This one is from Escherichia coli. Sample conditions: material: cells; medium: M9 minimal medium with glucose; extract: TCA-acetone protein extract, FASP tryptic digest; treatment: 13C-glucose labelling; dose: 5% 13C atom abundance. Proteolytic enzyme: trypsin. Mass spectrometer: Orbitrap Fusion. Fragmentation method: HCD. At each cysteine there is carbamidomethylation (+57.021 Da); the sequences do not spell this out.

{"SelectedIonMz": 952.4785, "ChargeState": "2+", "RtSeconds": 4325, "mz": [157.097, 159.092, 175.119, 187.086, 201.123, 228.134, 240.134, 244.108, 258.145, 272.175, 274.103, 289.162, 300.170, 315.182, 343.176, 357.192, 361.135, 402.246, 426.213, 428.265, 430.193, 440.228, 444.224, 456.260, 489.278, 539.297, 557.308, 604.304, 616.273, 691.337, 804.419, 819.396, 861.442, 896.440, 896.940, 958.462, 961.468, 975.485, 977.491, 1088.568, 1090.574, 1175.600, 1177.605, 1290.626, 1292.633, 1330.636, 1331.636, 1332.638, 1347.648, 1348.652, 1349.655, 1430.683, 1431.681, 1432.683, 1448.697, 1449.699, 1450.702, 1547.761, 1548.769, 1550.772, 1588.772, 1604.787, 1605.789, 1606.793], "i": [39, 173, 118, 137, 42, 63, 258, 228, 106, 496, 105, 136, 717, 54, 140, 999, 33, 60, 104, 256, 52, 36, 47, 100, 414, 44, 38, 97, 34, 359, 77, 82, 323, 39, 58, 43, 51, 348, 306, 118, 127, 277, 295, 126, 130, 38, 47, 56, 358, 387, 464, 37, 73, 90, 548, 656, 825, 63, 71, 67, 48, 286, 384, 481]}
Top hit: IWGVTGDSLNGLSDSLNR
Confidence in the match: firm
Calculated monoisotopic mass: 1902.9436 Da
Mass error: -0.6 ppm
Share of listed intensity explained: 87%
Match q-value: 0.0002
From protein: Pyruvate dehydrogenase [ubiquinone] (poxB, P07003)
Position in protein: 21-38
Species: Escherichia coli
Residues whose order the peaks leave open: I1-W2
Labelled peaks: int GV (157.097), imm W (159.092), y1+ (175.119), int VT (201.123), int LN (228.134), int GVT-H2O (240.134), int WG (244.108), int GVT (258.145), a2+ (272.175), int TGD (274.103), y2+ (289.162), b2+ (300.170), int WGV (343.176), b3+ (357.192), int TGDS (361.135), y3+ (402.246), a4+ (428.265), int DSLN (430.193), int WGVT (444.224), b4+ (456.260), y4+ (489.278), b5-H2O+ (539.297), b5+ (557.308), y5+ (604.304), y6+ (691.337), y7+ (804.419), y8+ (861.442), y9-NH3+ (958.462), y9+ (975.485), y10+ (1088.568), y11+ (1175.600), y12+ (1290.626), y13+ (1347.648), y13+ isotope (1348.652), y13+ 2nd isotope (1349.655), y14-H2O+ (1430.683), y14-NH3+ (1431.681), y14-NH3+ isotope (1432.683), y14+ (1448.697), y14+ isotope (1449.699), y14+ 2nd isotope (1450.702), y15+ (1547.761), y15+ isotope (1548.769), y16+ (1604.787), y16+ isotope (1605.789), y16+ 2nd isotope (1606.793)